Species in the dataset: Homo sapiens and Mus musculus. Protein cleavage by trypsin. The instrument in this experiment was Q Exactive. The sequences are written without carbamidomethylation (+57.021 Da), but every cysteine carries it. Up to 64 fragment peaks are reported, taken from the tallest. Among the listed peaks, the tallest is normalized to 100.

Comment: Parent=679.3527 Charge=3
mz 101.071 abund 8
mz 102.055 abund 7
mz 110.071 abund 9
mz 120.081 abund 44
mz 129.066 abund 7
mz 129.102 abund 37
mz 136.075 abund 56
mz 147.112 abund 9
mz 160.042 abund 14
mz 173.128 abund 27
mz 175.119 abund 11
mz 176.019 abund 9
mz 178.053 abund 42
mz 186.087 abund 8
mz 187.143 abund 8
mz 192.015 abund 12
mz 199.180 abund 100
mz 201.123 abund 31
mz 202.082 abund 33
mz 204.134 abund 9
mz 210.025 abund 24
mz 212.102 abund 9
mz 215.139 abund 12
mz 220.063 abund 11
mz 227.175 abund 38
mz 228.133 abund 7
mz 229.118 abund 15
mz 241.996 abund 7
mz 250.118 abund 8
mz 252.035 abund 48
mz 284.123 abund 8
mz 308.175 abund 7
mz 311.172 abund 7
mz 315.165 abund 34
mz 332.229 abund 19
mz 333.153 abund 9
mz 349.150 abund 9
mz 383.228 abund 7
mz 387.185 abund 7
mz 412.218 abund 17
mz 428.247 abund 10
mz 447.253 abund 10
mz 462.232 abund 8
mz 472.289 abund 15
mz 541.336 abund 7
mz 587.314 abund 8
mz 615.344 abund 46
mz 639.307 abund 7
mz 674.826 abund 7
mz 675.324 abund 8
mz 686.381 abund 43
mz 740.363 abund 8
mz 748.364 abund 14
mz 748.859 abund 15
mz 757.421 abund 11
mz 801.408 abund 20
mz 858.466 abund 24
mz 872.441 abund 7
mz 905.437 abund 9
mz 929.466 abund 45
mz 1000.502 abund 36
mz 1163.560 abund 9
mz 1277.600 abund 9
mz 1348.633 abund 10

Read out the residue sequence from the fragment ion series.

Precursor: m/z 679.3527; charge: 3+; neutral mass: 2035.036 Da.

y ions in order from the C-terminus, measured from water plus a proton (19.018):
y1 147.112: +128.094 = K
y2 204.134: +57.022 = G
y3 332.229: +128.095 = K
y4 447.253: +115.024 = D
y6 615.344: +168.091 = tentatively A + P, order unknown
y7 686.381: +71.037 = A
y8 801.408: +115.027 = D
y9 872.441: +71.033 = A
y10 929.466: +57.025 = G
y11 1000.502: +71.036 = A
y12 1163.560: +163.058 = Y
y13 1277.600: +114.040 = N
y14 1348.633: +71.033 = A
Whole peptide (MH+) minus the last y ion: 687.41 = an unread stretch

b series, N-terminal end first, starting from the mass of a proton (1.007):
b2 227.175: +226.168 = possibly L/I + L/I
b4 428.247: +201.072 = tentatively N + S, order unknown
b5 541.336: +113.089 = L/I

b 541.336 plus y 1348.633 differs from the neutral mass plus two protons by 147.08 = F

So far the sequence reads [226.168][201.072]LFANYAGADA[168.091]DKGK, with masses in place of the unread parts. Mass does not tell L from I, so L stands for either.

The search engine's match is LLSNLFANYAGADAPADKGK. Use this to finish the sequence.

Gap 226.168 -> LL (226.168)
Gap 201.072 -> SN (201.075)
Gap 168.091 -> PA (168.090)
Its calculated mass is 2035.037 Da, and the precursor gives 2035.036.

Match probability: 99%
Peaks accounted for: 101.071 is internal AG-CO, 120.081 is immonium F, 129.066 is internal AG, 129.102 is y1-H2O, 136.075 is immonium Y, 147.112 is y1, 173.128 is internal LS-CO, 186.087 is internal AN, 199.180 is a2, 201.123 is internal LS, 202.082 is internal SN, 204.134 is y2, 227.175 is b2, 228.133 is internal NL, 284.123 is internal DAP, 308.175 is y6++, 315.165 is internal LSN, 332.229 is y3, 333.153 is internal FAN, 349.150 is internal ANY, 412.218 is internal PADK, 428.247 is b4, 447.253 is y4, 462.232 is internal SNLF, 541.336 is b5, 615.344 is y6, 639.307 is y13++, 674.826 is y14++, 675.324 is y14++ isotope, 686.381 is y7, 748.364 is y15++, 801.408 is y8, 872.441 is y9, 905.437 is y18++, 929.466 is y10, 1000.502 is y11, 1163.560 is y12, 1277.600 is y13, 1348.633 is y14